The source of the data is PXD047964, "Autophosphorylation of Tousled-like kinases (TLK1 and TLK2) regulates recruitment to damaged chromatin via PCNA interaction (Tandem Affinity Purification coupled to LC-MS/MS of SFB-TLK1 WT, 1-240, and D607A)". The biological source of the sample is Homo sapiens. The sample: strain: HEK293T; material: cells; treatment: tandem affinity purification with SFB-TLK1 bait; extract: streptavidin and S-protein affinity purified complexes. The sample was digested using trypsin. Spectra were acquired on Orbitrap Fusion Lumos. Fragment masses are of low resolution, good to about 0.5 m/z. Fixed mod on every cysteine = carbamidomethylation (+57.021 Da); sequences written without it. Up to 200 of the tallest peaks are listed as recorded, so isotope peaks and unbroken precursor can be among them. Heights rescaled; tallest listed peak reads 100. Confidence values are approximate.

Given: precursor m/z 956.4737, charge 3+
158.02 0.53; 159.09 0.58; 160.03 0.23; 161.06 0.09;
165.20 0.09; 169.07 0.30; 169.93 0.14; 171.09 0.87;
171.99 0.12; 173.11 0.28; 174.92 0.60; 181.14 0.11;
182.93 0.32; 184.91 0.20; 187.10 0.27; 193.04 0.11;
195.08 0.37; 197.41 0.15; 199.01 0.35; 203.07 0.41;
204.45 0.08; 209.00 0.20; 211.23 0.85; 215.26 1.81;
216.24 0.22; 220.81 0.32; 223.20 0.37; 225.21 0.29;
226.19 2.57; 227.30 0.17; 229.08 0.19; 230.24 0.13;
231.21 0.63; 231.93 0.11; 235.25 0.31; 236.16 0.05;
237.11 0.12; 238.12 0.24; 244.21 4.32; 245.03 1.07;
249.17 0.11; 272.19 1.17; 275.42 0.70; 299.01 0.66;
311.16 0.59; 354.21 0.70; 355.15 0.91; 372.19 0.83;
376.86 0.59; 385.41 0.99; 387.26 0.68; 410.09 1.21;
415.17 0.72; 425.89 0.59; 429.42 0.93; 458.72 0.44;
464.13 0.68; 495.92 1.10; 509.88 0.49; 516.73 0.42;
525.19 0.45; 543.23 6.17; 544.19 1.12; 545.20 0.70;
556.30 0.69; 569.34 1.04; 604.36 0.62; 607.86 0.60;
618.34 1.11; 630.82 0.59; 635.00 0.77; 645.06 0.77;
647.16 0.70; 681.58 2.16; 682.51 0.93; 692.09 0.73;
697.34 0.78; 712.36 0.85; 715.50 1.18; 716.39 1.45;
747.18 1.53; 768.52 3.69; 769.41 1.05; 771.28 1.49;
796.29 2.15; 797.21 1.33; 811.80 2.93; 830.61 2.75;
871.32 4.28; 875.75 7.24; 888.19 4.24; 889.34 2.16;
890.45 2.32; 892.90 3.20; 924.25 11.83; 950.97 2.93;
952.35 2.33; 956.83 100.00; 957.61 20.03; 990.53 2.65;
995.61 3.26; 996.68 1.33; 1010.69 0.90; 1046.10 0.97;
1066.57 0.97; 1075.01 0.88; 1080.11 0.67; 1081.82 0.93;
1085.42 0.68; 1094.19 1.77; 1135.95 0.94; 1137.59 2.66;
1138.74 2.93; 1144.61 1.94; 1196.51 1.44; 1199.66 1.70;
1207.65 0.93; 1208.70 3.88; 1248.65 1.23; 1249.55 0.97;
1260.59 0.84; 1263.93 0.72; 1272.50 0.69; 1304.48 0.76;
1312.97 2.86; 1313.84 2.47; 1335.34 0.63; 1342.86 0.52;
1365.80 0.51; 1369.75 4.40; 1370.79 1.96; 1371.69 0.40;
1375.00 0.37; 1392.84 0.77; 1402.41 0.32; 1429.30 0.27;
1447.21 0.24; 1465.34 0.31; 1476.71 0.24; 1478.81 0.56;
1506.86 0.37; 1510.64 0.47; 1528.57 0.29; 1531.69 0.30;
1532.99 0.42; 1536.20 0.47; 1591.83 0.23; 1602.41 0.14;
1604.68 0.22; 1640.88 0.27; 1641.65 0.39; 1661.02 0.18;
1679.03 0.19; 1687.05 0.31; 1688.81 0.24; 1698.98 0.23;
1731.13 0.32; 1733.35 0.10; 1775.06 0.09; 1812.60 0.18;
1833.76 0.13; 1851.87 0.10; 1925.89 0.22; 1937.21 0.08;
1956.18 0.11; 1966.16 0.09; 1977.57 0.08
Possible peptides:
1) TPSSSVRPNS(ph)PSPTALAFGDHPIVQPK - fair
2) T(ph)PSSSVRPNSPSPTALAFGDHPIVQPK - speculative
3) TPSSSVRPNSPS(ph)PTALAFGDHPIVQPK - speculative
Organism: Homo sapiens
Measured neutral mass: 2866.399 Da
Assignments (top candidate): 244.21: y2+ | 372.19: y3+ | 681.58: y6+ | 410.09: y7++ | 990.53: y9+ | 495.92: y9++ | 1137.59: y10+ | 569.34: y10++ | 1208.70: y11+ | 1392.84: y13+ | 796.29: y15++ | 888.19: y17++ | 715.50: b7+ | 1094.19: b21++ | 1312.97: b25++ | 875.75: b25+++ | 226.19: y2-H2O+ | 354.21: y3-H2O+ | 995.61: b10-H3PO4+ | 1260.59: b12-NH3+ | 1263.93: b25-H3PO4++ | 171.09: a2+ | 924.25: p-H3PO4+++ | 682.51: y6+ M+1 | 996.68: b10-H3PO4+ M+1